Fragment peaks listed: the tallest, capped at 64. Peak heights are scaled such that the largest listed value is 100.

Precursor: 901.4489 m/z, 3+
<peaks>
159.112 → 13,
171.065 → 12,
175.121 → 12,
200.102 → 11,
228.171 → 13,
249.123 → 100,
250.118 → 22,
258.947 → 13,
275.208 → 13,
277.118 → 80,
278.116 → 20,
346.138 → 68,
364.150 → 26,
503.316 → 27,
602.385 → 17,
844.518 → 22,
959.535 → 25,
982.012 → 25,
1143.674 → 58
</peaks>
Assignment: FESVNYAGTNTNNFALDELVEVKK - 0.90
Elemental formula: C120H184N30O41
Explained intensity: 89%
Backbone bonds with an ion: 9 of 23
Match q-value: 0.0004
Source protein: Subunit IV of photosystem I (psaE, A0A8F0WFC9)
Protein positions: 40-63
Observed mass: 2701.325 Da
Residues the ladder does not order: F1-E2, V4-Y6, A7-F14, A15-L16, E18-L19, E21-V22
Interpreted peaks:
y2	275.208
y4	503.316
y5	602.385
y7	844.518
y8	959.535
y10	1143.674
y18²⁺	982.012
b2	277.118
b3	364.150
b3-H2O	346.138
a2	249.123
internal-VK	228.171
internal-NY-CO	250.118
internal-NY	278.116

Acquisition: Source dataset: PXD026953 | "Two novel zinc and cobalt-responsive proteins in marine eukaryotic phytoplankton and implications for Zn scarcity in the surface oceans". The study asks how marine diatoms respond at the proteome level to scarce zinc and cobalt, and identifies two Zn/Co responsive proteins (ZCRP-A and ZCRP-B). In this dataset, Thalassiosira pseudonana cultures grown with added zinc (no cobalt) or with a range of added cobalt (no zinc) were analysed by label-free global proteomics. Sample conditions: organism: Thalassiosira pseudonana; strain: CCMP1335; material: whole cells; treatment: cobalt added (no zinc); time: log phase; medium: EDTA-buffered trace metal seawater medium. The peptides result from digestion with trypsin. Tandem mass spectra were obtained on Q Exactive.